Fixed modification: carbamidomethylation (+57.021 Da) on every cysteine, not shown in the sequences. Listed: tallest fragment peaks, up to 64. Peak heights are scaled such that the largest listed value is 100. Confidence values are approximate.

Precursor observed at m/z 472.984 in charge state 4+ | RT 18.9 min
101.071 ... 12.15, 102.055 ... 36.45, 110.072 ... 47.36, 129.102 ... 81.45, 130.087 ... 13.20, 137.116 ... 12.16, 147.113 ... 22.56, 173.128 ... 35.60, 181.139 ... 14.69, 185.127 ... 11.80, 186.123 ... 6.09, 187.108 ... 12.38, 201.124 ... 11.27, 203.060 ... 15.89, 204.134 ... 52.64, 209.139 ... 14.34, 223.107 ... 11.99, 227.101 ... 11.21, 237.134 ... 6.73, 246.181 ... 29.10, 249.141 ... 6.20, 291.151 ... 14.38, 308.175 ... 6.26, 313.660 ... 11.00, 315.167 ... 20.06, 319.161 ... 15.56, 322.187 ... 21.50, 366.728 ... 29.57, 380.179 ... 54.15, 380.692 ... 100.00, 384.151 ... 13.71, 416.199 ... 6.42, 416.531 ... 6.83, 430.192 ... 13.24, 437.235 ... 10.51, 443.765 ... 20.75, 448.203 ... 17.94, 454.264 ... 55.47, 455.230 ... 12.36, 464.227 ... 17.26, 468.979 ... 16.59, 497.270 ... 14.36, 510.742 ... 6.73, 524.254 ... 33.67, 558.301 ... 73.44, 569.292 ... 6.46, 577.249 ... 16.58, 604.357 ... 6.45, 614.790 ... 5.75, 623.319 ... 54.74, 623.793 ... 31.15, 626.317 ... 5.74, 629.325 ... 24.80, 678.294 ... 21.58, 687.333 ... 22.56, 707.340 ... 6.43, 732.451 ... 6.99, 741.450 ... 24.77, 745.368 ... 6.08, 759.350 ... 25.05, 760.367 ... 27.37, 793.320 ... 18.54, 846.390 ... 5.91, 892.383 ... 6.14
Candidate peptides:
  KKEQEPEKVDTEEDGK | 99%
Molecular formula: C78H129N21O33 | Theoretical neutral mass: 1887.9062 Da | Neutral mass: 1887.907 Da
Annotation: 147.113 = y1; 204.134 = y2; 319.161 = y3; 448.203 = y4; 577.249 = y5; 678.294 = y6; 793.320 = y7; 892.383 = y8; 510.742 = y9++; 623.793 = y11++; 416.199 = y11+++; 129.102 = b2++; 524.254 = b13+++; 130.087 = y1-NH3; 186.123 = y2-H2O; 187.108 = y2-NH3; 430.192 = y4-H2O; 614.790 = y11-H2O++; 497.270 = b4-NH3; 249.141 = b4-NH3++; 626.317 = b5-NH3; 313.660 = b5-NH3++; 454.264 = internal PEKV; 569.292 = internal PEKVD; 101.071 = immonium Q; 102.055 = immonium E; 416.531 = y11+++ iso1

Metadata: The sample material stems from Homo sapiens. Sample details: strain: HCT116; material: cells; medium: SILAC RPMI 1640 with dialysed fetal bovine serum; method: triple SILAC, Q Exactive DDA Top12 proteome. Digestion protease: trypsin. Peptide fragmentation: HCD.